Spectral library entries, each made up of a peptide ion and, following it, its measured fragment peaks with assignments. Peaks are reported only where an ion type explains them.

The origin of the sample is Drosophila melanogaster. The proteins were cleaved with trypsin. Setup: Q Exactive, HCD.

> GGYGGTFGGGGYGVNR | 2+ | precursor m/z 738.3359
- 112.087  0.03 imm. R-17
- 115.050  0.03 b2
- 120.081  0.24 imm. F
- 136.076  0.84 imm. Y
- 158.092  0.03 y1-17
- 159.076  0.04 int(GT)
- 175.119  0.22 y1
- 193.097  0.04 int(GY-28)
- 198.088  0.05 int(GGT-18)
- 205.097  0.05 int(FG)
- 216.097  0.09 int(GGT)
- 221.092  0.06 int(GY)
- 229.093  0.04 int(GGGG)
- 260.102  0.03 b3-18
- 262.117  0.03 int(FGG)
- 272.136  0.06 y2-17
- 278.113  0.09 b3
- 289.162  0.10 y2
- 307.140  0.05 a4
- 335.135  0.08 b4
- 364.161  0.10 a5
- 392.155  0.03 b5
- 445.251  0.13 y4
- 475.193  0.12 b6-18
- 590.777  0.03 y13-18^2+
- 591.281  0.03 y13-18^2+ iso1
- 608.317  0.05 y5
- 622.259  0.07 b7-18
- 665.337  0.10 y6
- 679.282  0.03 b8-18
- 722.358  0.15 y7
- 779.378  0.33 y8
- 819.374  0.05 y9-17
- 836.399  1.00 y9
- 983.467  0.53 y10
- 1084.516  0.14 y11
- 1123.524  0.03 y12-18
- 1141.538  0.14 y12
- 1180.551  0.05 y13-18
- 1198.558  0.17 y13
Confidence in the match: confident, 99%